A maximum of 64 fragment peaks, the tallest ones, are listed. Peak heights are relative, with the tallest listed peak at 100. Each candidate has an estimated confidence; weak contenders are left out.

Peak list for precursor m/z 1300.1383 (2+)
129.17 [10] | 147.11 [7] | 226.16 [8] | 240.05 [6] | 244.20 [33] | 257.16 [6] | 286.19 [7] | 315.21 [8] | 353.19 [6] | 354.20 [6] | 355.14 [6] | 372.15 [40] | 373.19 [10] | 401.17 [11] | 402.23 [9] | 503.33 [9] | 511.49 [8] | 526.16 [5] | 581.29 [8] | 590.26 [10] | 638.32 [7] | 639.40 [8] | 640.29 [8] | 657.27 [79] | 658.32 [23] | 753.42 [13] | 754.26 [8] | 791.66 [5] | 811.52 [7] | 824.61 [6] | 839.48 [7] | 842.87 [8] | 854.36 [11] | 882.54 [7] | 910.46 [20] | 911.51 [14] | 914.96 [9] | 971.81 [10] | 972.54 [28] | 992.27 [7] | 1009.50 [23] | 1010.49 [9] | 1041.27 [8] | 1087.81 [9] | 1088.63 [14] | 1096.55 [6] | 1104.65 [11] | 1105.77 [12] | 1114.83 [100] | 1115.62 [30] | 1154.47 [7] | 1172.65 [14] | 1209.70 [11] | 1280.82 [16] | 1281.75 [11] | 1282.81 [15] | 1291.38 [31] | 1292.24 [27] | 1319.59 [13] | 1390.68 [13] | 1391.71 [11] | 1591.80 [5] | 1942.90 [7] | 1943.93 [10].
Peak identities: 147.11 is y1, 244.20 is y2, 315.21 is y3, 402.23 is y4, 503.33 is y5, 590.26 is y6, 753.42 is y7, 1104.65 is y10, 1319.59 is y12, 1390.68 is y13, 1942.90 is y19, 1114.83 is y22++, 257.16 is b2, 372.15 is b3, 526.16 is b5, 657.27 is b6, 811.52 is b8, 910.46 is b9, 1009.50 is b10, 1096.55 is b11, 1209.70 is b12, 1280.82 is b13, 129.17 is y1-H2O, 226.16 is y2-H2O, 1105.77 is y22-H2O++, 240.05 is b2-NH3, 355.14 is b3-NH3, 639.40 is b6-H2O, 640.29 is b6-NH3, 882.54 is a9, 1291.38 is prec-H2O++, 373.19 is b3 isotope, 658.32 is b6 isotope, 911.51 is b9 isotope, 1010.49 is b10 isotope, 1281.75 is b13 isotope, 1391.71 is y13 isotope, 1943.93 is y19 isotope
Candidates:
* KQDPGMPGVVSLATNSTYYSTSAPK (99%)
Formula: C113H179N29O39S | Error: -0.6 ppm | Share of listed intensity explained: 69% | Backbone bonds with an ion: 18 of 24 | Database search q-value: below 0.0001 | Observed mass: 2598.262 Da | Order not shown by the fragments: K1-Q2, P4-G5, P7-G8, T14-N15, S16-Y18

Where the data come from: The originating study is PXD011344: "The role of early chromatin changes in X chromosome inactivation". This one is from Mus musculus. The sample: strain: TX1072 female embryonic stem cell line or derived clone; material: embryonic stem cell nuclear extract; extract: anti-FLAG immunoprecipitation, on-bead digest. Digest: trypsin. MS2 spectra: HCD, acquired on Orbitrap Fusion. Fragment m/z values are accurate only to about 0.5.